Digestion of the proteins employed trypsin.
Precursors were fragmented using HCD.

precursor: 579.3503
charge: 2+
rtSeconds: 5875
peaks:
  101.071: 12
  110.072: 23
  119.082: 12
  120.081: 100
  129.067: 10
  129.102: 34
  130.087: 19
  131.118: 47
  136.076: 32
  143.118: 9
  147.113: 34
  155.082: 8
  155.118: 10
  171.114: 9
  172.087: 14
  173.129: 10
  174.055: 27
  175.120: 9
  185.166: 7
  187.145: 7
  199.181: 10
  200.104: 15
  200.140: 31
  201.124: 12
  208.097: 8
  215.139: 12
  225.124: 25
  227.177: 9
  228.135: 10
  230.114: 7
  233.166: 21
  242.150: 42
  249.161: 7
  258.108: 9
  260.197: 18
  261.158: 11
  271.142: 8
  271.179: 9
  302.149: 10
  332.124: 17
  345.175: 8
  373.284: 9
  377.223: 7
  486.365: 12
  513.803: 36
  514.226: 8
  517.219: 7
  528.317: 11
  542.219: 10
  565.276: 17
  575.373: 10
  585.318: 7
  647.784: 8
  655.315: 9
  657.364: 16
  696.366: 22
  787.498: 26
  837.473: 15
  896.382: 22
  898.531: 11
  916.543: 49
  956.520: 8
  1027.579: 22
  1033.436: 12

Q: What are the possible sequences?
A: IQEGPFLIIK, firm, 99%

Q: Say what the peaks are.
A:
| m/z | ion |
|---|---|
| 120.081 | Imm-F |
| 916.543 | y8 |
| 242.150 | b2 |
| 513.803 | y9-H2O^2+ |
| 129.102 | y1-H2O |
| 147.113 | y1 |
| 787.498 | y7 |
| 225.124 | b2-NH3 |
| 1027.579 | y9-NH3 |
| 130.087 | y1-NH3 |
| 260.197 | y2 |
| 486.365 | y4 |
| 101.071 | Imm-Q |
| 898.531 | y8-H2O |
| 302.149 | GPF internal |
| 373.284 | y3 |
| 655.315 | b6-NH3 |

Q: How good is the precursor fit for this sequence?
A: The calculated m/z is 579.3501, so the error is +0.4 ppm.